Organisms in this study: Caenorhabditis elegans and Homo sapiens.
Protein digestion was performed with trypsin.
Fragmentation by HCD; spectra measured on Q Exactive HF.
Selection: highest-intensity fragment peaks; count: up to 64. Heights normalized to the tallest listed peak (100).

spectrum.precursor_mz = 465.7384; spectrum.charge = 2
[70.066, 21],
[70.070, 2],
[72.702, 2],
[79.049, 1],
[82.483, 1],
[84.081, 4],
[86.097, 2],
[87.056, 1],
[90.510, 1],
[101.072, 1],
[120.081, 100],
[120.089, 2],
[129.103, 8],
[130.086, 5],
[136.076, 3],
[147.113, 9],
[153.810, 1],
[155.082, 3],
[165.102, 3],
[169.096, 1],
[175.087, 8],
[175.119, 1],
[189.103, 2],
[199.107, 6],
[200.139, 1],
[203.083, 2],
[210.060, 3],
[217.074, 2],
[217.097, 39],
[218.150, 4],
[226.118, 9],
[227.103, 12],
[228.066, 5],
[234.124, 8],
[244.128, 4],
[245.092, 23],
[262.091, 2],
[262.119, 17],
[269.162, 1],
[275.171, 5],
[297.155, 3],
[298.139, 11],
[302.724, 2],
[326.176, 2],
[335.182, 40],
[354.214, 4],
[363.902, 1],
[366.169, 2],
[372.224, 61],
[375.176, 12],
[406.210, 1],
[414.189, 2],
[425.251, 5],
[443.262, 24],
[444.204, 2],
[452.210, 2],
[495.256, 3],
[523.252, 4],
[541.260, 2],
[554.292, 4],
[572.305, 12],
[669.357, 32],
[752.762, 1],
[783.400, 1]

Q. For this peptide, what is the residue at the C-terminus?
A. Lysine [K].

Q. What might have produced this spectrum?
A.
1. FNPEAPGAK | 0.99

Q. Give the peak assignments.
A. imm(P) (70.066); imm(K-NH3) (84.081); imm(N) (87.056); imm(F) (120.081); y1-H2O (129.103); y1-NH3 (130.086); y1 (147.113); internal-PG (155.082); internal-AP (169.096); internal-PE-CO (199.107); y2-H2O (200.139); y2 (218.150); internal-APG (226.118); internal-PE (227.103); a2 (234.124); b2-NH3 (245.092); b2 (262.119); y3 (275.171); internal-APGA (297.155); internal-PEA (298.139); y7-H2O²⁺ (326.176); y7²⁺ (335.182); y4-H2O (354.214); y4 (372.224); y5 (443.262); internal-PEAPGA (523.252); y6-H2O (554.292); y6 (572.305); y7 (669.357); y8 (783.400)